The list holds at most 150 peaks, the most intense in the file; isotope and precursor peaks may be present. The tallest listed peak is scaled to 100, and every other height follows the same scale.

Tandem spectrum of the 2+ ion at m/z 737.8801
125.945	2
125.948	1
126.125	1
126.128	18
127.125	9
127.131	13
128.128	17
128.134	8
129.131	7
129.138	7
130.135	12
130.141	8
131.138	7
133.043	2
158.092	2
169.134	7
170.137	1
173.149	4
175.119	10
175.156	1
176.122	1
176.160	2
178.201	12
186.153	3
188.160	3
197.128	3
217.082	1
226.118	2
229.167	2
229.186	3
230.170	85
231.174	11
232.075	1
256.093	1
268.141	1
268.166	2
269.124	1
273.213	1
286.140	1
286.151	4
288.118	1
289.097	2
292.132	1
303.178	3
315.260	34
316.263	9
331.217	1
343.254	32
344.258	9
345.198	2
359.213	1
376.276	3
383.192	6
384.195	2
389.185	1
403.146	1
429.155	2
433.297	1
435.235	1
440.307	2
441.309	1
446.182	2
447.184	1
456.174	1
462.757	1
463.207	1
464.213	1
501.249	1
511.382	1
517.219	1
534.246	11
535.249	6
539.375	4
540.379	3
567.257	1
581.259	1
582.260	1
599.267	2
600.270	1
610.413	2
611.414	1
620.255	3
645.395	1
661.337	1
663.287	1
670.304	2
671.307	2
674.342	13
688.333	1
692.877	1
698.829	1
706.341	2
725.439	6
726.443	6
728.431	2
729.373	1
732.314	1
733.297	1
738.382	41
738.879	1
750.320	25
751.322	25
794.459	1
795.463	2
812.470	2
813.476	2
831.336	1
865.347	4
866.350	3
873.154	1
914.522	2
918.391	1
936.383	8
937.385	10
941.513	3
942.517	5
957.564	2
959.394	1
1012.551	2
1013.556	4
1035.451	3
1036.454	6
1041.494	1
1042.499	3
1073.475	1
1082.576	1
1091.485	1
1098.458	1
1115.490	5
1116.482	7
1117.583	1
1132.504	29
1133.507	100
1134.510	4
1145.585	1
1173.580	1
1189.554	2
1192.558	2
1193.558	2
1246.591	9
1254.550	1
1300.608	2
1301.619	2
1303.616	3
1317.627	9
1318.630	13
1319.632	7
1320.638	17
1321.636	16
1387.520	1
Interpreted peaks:
126.13 reporter
126.13 reporter
127.13 reporter
127.13 reporter
128.13 reporter
128.13 reporter
129.13 reporter
129.14 reporter
130.14 reporter
130.14 reporter
131.14 reporter
133.04 imm. C(cam)
158.09 y1-NH3
175.12 y1
176.12 y1 M+1
230.17 cleaved tag
231.17 cleaved tag M+1
268.17 int. PVA
286.14 int. VAD
286.15 y2-NH3
288.12 int. SEA
303.18 y2
315.26 a1
316.26 a1 M+1
343.25 b1
344.26 b1 M+1
383.19 int. PVAD
384.20 int. PVAD M+1
403.15 int. ADSE
440.31 b2
441.31 b2 M+1
446.18 y3-NH3
447.18 y3-NH3 M+1
463.21 y3
511.38 a3
517.22 y4-NH3
534.25 y4
535.25 y4 M+1
539.38 b3
540.38 b3 M+1
599.27 int. PVADSE
600.27 int. PVADSE M+1
610.41 b4
611.41 b4 M+1
663.29 y5
725.44 b5
729.37 precursor-NH3^2+
732.31 y6-H2O
733.30 y6-NH3
750.32 y6
751.32 y6 M+1
794.46 b6-H2O
812.47 b6
865.35 y7
866.35 y7 M+1
936.38 y8
941.51 b7
1012.55 b8
1035.45 y9
1132.50 y10
Possible sequences:
1. (tmt)-LPVADSEAC(cam)QR (prob. 99%)
Modifications: a TMT 6/10/11-plex tag on the N-terminus and carbamidomethylation on C9
Molecular formula: C58[13C]4H104N17[15N]O21S
Explained intensity: 54%
Backbone bonds with an ion: 10 of 10
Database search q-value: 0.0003
From protein: Complement C1r-A subcomponent (C1ra, Q8CG16)
Protein positions: 614-624
Taxon: Mus musculus
Neutral mass: 1473.746 Da

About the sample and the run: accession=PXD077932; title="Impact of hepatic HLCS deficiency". Taxonomy: Mus musculus. The peptides result from digestion with trypsin. Fragmentation was carried out by HCD, with Orbitrap Fusion Lumos as the instrument.